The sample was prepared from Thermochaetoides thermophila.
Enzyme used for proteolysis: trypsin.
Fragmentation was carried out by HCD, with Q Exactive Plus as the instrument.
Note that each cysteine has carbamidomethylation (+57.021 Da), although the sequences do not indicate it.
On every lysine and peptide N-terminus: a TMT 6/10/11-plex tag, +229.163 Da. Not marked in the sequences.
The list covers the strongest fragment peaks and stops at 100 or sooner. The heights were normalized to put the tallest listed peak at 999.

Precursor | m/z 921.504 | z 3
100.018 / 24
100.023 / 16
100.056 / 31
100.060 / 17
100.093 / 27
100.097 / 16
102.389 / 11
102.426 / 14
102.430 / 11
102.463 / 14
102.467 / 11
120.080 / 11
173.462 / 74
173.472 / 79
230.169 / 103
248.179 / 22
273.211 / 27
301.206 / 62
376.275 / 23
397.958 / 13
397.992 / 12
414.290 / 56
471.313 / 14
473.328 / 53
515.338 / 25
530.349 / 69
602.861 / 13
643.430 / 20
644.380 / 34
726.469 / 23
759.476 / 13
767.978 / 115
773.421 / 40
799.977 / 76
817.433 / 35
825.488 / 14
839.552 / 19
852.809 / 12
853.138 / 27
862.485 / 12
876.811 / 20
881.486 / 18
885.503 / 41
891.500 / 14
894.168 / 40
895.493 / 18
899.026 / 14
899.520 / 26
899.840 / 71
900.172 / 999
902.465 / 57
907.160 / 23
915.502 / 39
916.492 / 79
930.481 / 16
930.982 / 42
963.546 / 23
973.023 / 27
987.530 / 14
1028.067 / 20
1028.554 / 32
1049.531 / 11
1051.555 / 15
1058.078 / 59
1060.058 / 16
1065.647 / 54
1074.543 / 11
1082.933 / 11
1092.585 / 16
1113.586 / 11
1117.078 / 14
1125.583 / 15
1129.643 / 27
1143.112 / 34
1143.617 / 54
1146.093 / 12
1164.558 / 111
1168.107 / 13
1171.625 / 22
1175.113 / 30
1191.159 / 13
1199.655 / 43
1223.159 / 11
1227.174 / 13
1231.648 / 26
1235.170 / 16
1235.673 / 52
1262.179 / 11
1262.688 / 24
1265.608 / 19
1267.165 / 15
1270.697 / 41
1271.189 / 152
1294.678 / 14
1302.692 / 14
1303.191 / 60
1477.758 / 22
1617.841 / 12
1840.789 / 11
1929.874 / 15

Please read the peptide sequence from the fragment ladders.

Converting the precursor at m/z 921.504 (3+) to neutral mass gives 2761.490 Da.

With water plus a proton (19.018) as the starting point, the y ladder from the C-terminus reads:
y1 376.275: +357.257 = K(+229.16)
y2 473.328: +97.053 = P
y3 530.349: +57.021 = G
y4 643.430: +113.081 = L/I
y ion 1129.643: +486.213 = a gap of unknown composition
Gap from the last y ion to MH+: 1632.85 = a gap of unknown composition

b series | from N-terminus | start H+ (1.007):
b1 301.206: +300.199 = A with the terminal +229.16
b2 414.290: +113.084 = L/I
b3 515.338: +101.048 = T
b4 644.380: +129.042 = E
b5 773.421: +129.041 = E
b6 902.465: +129.044 = E
b7 1049.531: +147.066 = F
b8 1164.558: +115.027 = D
b9 1265.608: +101.050 = T
b11 1477.758: +212.150 = possibly L/I + V

Between the cleavages of b 1477.758 and y 1129.643, by the precursor mass: 156.10 = R

Partial sequence: ALTEEEFDT[212.150 Da]R[486.213 Da]LGPK. L stands for leucine or isoleucine, which have the same mass.

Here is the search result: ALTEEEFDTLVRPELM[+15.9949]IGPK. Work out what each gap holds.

The gap of 212.150 is LV, calculated 212.152.
The gap of 486.213 is PELM[+15.9949], calculated 486.215.
The peptide's calculated mass is 2761.498 Da.

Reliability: 99%
Peak assignments:
| m/z | ion |
|---|---|
| 120.080 | immonium F |
| 230.169 | cleaved tag |
| 273.211 | a1 |
| 301.206 | b1 |
| 376.275 | y1 |
| 414.290 | b2 |
| 473.328 | y2 |
| 515.338 | b3 |
| 530.349 | y3 |
| 643.430 | y4 |
| 644.380 | b4 |
| 726.469 | y5-CH4SO |
| 767.978 | y12-CH4SO^2 |
| 773.421 | b5 |
| 799.977 | y12^2 |
| 817.433 | b12^2 |
| 839.552 | y6-CH4SO |
| 900.172 | precursor-CH4SO^3 |
| 902.465 | b6 |
| 915.502 | precursor-H2O^3 |
| 930.481 | b14^2 |
| 1028.067 | y16-CH4SO^2 |
| 1049.531 | b7 |
| 1060.058 | y16^2 |
| 1065.647 | y8-CH4SO |
| 1117.078 | b17^2 |
| 1129.643 | y8 |
| 1143.112 | y18-CH4SO^2 |
| 1143.617 | y18-CH4SO^2+i |
| 1164.558 | b8 |
| 1175.113 | y18^2 |
| 1199.655 | y19-CH4SO^2 |
| 1231.648 | y19^2 |
| 1265.608 | b9 |
| 1477.758 | b11 |